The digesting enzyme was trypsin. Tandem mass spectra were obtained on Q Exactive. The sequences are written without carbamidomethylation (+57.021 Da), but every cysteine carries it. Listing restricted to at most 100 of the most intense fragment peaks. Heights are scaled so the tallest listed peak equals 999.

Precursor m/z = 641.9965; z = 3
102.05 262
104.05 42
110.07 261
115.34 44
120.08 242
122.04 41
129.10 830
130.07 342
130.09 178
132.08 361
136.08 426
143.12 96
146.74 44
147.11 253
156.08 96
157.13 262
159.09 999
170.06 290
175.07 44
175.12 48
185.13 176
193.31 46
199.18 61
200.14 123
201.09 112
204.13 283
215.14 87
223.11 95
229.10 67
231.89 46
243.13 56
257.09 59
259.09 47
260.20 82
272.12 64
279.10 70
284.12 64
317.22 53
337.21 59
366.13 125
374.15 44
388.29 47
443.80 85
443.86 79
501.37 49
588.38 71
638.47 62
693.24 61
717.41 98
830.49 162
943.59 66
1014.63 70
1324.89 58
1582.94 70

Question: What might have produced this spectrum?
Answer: WSSYDAAEALLEEAKLK
Probability correct: 0.99

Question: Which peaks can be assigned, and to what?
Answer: 147.11 y1, 260.20 y2, 388.29 y3, 588.38 y5, 717.41 y6, 830.49 y7, 943.59 y8, 1014.63 y9, 129.10 y1-H2O, 130.09 y1-NH3, 272.12 AAE internal, 366.13 SYD internal, 102.05 Imm-E, 136.08 Imm-Y, 159.09 Imm-W

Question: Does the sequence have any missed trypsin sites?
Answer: The enzyme failed to cut after K15, giving a count of 1.